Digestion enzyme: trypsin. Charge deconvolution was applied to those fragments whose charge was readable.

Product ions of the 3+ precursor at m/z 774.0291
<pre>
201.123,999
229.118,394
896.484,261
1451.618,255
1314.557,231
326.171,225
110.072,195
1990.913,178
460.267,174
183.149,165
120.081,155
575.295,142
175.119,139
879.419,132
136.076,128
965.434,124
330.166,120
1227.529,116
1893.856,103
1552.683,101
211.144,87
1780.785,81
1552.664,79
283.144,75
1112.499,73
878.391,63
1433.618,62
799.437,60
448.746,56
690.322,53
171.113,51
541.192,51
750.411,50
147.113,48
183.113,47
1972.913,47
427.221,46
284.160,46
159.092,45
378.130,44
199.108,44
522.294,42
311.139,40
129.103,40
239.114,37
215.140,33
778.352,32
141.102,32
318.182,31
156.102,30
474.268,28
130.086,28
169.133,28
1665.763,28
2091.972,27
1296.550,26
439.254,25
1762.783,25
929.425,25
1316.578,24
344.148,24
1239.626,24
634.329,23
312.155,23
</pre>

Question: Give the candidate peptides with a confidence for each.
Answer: DITPLDLTHSDFSTSDDWVR
ID confidence: 99%
Also possible: nothing close

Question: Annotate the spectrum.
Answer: Imm-H (110.072), Imm-F (120.081), Imm-W (159.092), internal-TP-CO (171.113), y1+ (175.119), internal-PL-CO (183.149), internal-TP (199.108), a2+ (201.123), internal-PL (211.144), internal-IT (215.140), b2+ (229.118), internal-TH (239.114), b3-H2O+ (312.155), internal-PLD (326.171), b3+ (330.166), b4+ (427.221), internal-PLDL (439.254), y3+ (460.267), b5-H2O+ (522.294), y4+ (575.295), y5+ (690.322), b7-H2O+ (750.411), y7+ (878.391), y8+ (965.434), y9+ (1112.499), y10+ (1227.529), y11-H2O+ (1296.550), y11+ (1314.557), y12-H2O+ (1433.618), y12+ (1451.618), y13+ (1552.664), y14+ (1665.763), y15-H2O+ (1762.783), y15+ (1780.785), y16+ (1893.856), y17-H2O+ (1972.913), y17+ (1990.913), y18+ (2091.972)

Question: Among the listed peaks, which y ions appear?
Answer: y1, y3, y4, y5, y7, y8, y9, y10, y11, y12, y13, y14, y15, y16, y17 and y18.